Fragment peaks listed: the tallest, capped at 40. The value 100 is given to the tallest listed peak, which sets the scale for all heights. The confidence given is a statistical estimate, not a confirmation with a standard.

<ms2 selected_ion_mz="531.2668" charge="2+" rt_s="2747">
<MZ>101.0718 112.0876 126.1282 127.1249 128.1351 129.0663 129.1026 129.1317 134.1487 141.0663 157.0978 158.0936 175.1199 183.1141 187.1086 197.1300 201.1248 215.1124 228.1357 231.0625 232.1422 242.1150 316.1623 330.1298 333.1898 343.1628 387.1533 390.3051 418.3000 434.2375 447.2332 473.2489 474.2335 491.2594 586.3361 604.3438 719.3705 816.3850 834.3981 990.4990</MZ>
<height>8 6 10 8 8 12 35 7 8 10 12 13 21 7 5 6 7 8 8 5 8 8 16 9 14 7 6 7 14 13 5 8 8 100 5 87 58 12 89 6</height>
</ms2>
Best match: AGVDDLGTTGR, firm
Modifications: none | Elemental formula: C42H72N14O18 | Theoretical neutral mass: 1060.5149 Da | Mass error: +3.9 ppm | Explained intensity: 84% | Bonds covered: 10 of 10 | Protein: NADH-ubiquinone oxidoreductase 75 kDa subunit, mitochondrial (Ndufs1, Q91VD9) | Residues: 190-200 | Protein's organism: Mus musculus | Precursor neutral mass: 1060.519 Da | Order not shown by the fragments: none
Identified fragments:
- 101.0718: a2
- 112.0876: immonium R-NH3
- 129.0663: b2
- 129.1026: internal GV-CO
- 157.0978: internal GV
- 158.0936: y1-NH3
- 175.1199: y1
- 215.1124: y2-NH3
- 228.1357: b3
- 231.0625: internal DD
- 232.1422: y2
- 316.1623: y3-NH3
- 330.1298: internal VDD
- 333.1898: y3
- 343.1628: b4
- 387.1533: internal GVDD
- 434.2375: y4
- 473.2489: y5-H2O
- 474.2335: y5-NH3
- 491.2594: y5
- 586.3361: y6-H2O
- 604.3438: y6
- 719.3705: y7
- 816.3850: y8-H2O
- 834.3981: y8
- 990.4990: y10

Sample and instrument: The sample derives from Mus musculus. Sample conditions: material: medial prefrontal cortex. The protease used was trypsin. The mass spectrometer used for acquisition was Orbitrap Fusion Lumos.